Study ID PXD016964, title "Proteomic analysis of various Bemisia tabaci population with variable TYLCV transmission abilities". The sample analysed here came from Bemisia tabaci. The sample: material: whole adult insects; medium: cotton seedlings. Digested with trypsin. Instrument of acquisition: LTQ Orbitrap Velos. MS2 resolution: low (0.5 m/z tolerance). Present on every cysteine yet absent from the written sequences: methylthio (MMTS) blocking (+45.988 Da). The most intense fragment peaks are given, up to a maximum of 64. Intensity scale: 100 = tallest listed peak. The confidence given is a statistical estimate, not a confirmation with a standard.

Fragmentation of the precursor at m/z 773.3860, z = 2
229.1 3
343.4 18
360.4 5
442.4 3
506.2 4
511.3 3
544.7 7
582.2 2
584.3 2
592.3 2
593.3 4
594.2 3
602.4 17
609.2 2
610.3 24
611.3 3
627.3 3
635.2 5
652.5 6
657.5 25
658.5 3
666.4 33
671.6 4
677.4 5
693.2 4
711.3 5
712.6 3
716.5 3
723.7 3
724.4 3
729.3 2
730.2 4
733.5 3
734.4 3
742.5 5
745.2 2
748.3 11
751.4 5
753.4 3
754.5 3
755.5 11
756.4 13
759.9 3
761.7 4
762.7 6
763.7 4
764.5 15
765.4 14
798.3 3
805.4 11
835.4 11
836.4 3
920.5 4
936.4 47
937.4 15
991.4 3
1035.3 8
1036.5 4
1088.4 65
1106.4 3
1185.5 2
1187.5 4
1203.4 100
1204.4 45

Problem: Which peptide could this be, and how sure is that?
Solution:
- DVQPAVTSLETEEK (99%)

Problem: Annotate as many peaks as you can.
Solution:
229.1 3 unassigned
343.4 18 unassigned
360.4 5 unassigned
442.4 3 unassigned
506.2 4 y4
511.3 3 b5
544.7 7 unassigned
582.2 2 a6
584.3 2 unassigned
592.3 2 b6-H2O
593.3 4 b6-NH3
594.2 3 unassigned
602.4 17 y11(2+)
609.2 2 unassigned
610.3 24 b6
611.3 3 b6 iso1
627.3 3 unassigned
635.2 5 y5
652.5 6 unassigned
657.5 25 y12-H2O(2+)
658.5 3 unassigned
666.4 33 y12(2+)
671.6 4 unassigned
677.4 5 unassigned
693.2 4 unassigned
711.3 5 b7
712.6 3 unassigned
716.5 3 unassigned
723.7 3 unassigned
724.4 3 unassigned
729.3 2 unassigned
730.2 4 y6-H2O
733.5 3 unassigned
734.4 3 unassigned
742.5 5 unassigned
745.2 2 unassigned
748.3 11 y6
751.4 5 unassigned
753.4 3 unassigned
754.5 3 unassigned
755.5 11 unassigned
756.4 13 unassigned
759.9 3 unassigned
761.7 4 unassigned
762.7 6 unassigned
763.7 4 unassigned
764.5 15 p-H2O(2+)
765.4 14 unassigned
798.3 3 b8
805.4 11 unassigned
835.4 11 y7
836.4 3 y7 iso1
920.5 4 unassigned
936.4 47 y8
937.4 15 y8 iso1
991.4 3 unassigned
1035.3 8 unassigned
1036.5 4 unassigned
1088.4 65 unassigned
1106.4 3 unassigned
1185.5 2 y11-H2O
1187.5 4 unassigned
1203.4 100 y11
1204.4 45 y11 iso1

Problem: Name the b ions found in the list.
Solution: b5, b6, b7 and b8.

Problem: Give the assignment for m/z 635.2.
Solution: That peak, m/z 635.2, is y5: the last 5 residues (ETEEK), charge 1+.

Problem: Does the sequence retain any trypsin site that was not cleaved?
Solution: It has none.